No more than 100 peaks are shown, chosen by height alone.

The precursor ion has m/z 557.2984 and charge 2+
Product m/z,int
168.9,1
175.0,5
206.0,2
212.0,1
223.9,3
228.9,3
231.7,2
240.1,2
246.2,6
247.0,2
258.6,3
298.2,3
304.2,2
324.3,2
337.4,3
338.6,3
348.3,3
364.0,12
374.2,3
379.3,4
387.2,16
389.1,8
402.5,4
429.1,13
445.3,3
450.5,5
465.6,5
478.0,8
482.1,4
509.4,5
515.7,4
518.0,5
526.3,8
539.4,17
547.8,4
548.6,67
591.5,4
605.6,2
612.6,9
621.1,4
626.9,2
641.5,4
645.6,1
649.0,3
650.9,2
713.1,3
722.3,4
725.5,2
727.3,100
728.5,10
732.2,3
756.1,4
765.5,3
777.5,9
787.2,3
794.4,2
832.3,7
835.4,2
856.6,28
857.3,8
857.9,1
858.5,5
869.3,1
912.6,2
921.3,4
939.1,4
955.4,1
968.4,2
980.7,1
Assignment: GTVEPQLE(me)AR
Certainty: very likely, 90%
Monoisotopic mass: 1112.5826 Da | Error: -0.3 ppm | Matched intensity: 54% | Bond coverage: 4 of 9 | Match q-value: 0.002 | Taxon: Homo sapiens | Order taken from the database: G1-V3, P5-L7, A9-R10
Ion assignments: 727.3 = y6, 548.6 = p-H2O++, 856.6 = y7, 387.2 = b4, 429.1 = y7++, 728.5 = y6 iso1, 612.6 = b6 or y5-H2O, 389.1 = y3, 246.2 = y2, 725.5 = b7

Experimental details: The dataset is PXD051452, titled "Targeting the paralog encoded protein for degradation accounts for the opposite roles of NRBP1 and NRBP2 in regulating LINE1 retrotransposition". This one is from Homo sapiens. The sample: strain: MCF-7; material: cells; extract: immunoprecipitate, in-gel trypsin digest. The proteins were cleaved with trypsin. Fragment masses are of low resolution, good to about 0.5 m/z.